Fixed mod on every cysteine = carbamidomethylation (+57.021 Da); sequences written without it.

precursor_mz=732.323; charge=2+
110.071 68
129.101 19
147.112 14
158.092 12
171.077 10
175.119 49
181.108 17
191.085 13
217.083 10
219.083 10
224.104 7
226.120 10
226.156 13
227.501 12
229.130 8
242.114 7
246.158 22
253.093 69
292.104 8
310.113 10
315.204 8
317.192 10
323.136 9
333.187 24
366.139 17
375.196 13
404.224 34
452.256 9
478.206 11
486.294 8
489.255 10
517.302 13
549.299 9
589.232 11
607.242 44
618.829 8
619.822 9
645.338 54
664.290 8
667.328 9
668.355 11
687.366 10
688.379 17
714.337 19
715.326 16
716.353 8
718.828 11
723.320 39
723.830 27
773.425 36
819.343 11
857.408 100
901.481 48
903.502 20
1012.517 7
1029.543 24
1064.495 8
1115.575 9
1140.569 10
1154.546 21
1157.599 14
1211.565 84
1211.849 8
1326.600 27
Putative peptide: HN[Deamidated]GPAEPDGAAEAAR
Chance of being right: 99%
Modifications: deamidation on N2 | Molecular formula: C59H90N20O24 | Calculated mass: 1462.6437 Da | Explained intensity: 54% | Bonds covered: 9 of 14 | Source protein: Plakophilin-3 (PKP3, Q08DQ0) | Measured neutral mass: 1462.631 Da | Order taken from the database: P4-A5, P7-D8, G9-E12
Labelled peaks:
110.071 68 imm. H
129.101 19 none
147.112 14 none
158.092 12 y1-NH3
171.077 10 none
175.119 49 y1
181.108 17 none
191.085 13 none
217.083 10 none
219.083 10 none
224.104 7 none
226.120 10 internal GPA
226.156 13 none
227.501 12 none
229.130 8 y2-NH3
242.114 7 none
246.158 22 y2
253.093 69 b2
292.104 8 b3-H2O
310.113 10 b3
315.204 8 none
317.192 10 y3
323.136 9 none
333.187 24 none
366.139 17 none
375.196 13 none
404.224 34 none
452.256 9 none
478.206 11 b5
486.294 8 none
489.255 10 none
517.302 13 none
549.299 9 none
589.232 11 b6-H2O
607.242 44 b6
618.829 8 none
619.822 9 none
645.338 54 y7
664.290 8 none
667.328 9 none
668.355 11 none
687.366 10 none
688.379 17 none
714.337 19 none
715.326 16 none
716.353 8 none
718.828 11 none
723.320 39 parent-H2O++
723.830 27 parent-NH3++
773.425 36 none
819.343 11 b8
857.408 100 y9
901.481 48 none
903.502 20 none
1012.517 7 none
1029.543 24 none
1064.495 8 none
1115.575 9 none
1140.569 10 none
1154.546 21 y12
1157.599 14 none
1211.565 84 y13
1211.849 8 none
1326.600 27 y14

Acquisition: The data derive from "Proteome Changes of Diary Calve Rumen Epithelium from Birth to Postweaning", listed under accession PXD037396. Derived from Bos taurus. The sample: strain: Holstein; material: rumen epithelium. Proteolysis: trypsin. Mass spectrometer Q Exactive HF, fragmentation HCD.